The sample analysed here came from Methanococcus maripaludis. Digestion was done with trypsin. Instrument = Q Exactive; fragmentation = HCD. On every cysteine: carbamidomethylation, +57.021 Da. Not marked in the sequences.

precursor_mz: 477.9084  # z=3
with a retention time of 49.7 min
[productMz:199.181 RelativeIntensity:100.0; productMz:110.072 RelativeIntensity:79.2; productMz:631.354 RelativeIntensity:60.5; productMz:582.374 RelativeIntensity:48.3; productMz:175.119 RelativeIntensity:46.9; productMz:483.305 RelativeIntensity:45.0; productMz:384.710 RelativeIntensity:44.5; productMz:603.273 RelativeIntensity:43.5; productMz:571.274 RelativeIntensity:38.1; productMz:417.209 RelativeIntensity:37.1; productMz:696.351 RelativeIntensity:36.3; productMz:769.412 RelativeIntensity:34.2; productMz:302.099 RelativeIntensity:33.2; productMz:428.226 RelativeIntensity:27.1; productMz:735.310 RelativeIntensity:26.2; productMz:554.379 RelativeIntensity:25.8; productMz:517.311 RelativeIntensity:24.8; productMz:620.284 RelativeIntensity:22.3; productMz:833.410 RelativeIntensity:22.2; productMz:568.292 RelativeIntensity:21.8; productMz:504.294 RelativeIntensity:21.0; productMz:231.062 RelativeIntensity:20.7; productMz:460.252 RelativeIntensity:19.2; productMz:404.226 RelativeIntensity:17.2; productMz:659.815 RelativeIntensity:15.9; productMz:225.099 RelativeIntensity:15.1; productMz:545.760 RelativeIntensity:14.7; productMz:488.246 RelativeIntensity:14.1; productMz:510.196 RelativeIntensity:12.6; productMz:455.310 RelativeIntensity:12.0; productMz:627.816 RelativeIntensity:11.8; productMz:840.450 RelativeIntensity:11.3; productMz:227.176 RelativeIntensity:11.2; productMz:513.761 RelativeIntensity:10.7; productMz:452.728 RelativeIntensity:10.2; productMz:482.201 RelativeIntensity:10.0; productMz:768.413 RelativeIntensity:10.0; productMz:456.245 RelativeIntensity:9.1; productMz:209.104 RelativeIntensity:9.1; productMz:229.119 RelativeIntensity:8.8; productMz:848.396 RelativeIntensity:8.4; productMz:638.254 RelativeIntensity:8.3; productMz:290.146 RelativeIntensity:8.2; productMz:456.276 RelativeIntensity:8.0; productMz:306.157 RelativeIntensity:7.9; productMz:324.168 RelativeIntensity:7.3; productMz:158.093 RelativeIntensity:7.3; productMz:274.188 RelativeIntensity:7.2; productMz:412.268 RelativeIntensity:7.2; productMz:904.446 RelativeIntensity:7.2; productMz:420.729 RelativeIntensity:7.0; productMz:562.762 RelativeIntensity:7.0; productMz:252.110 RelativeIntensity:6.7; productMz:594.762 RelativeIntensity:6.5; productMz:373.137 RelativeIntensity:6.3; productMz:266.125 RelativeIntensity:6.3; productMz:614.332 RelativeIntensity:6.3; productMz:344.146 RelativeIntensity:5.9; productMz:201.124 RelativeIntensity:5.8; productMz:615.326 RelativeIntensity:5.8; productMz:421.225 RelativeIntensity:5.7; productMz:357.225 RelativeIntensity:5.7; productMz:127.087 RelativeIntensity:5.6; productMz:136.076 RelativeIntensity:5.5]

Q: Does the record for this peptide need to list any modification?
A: Yes, namely oxidation on M10.

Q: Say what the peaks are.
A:
  199.18 a2
  110.07 Imm-H
  175.12 y1
  603.27 y10^2+
  571.27 y10-CH4SO^2+
  417.21 y6^2+
  696.35 y5
  769.41 y6-CH4SO
  302.10 int(DDA)
  833.41 y6
  568.29 y4
  504.29 y4-CH4SO
  231.06 int(DD)
  659.82 y11^2+
  545.76 y9^2+
  488.25 y8^2+
  627.82 y11-CH4SO^2+
  840.45 y7-CH4SO
  227.18 b2
  513.76 y9-CH4SO^2+
  452.73 y7^2+
  456.25 y8-CH4SO^2+
  209.10 int(AH)
  229.12 int(ID)
  158.09 y1-NH3
  274.19 y2
  904.45 y7
  420.73 y7-CH4SO^2+
  594.76 y10-NH3^2+
  373.14 int(DDAA)
  266.13 int(HQ)
  344.15 int(IDD)
  201.12 int(ID-CO)
  421.23 y3
  357.23 y3-CH4SO

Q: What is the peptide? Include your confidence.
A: {"LIDDAAHQFM[Oxidation]VR": "confident, 99%"}
Probably co-isolated: RIAAAVLDCGIDR [z=3] - y2 290.15, b4 412.27, y4 460.25, b5 483.31, b6 582.37, y5 620.28, y6 735.31, y7 848.40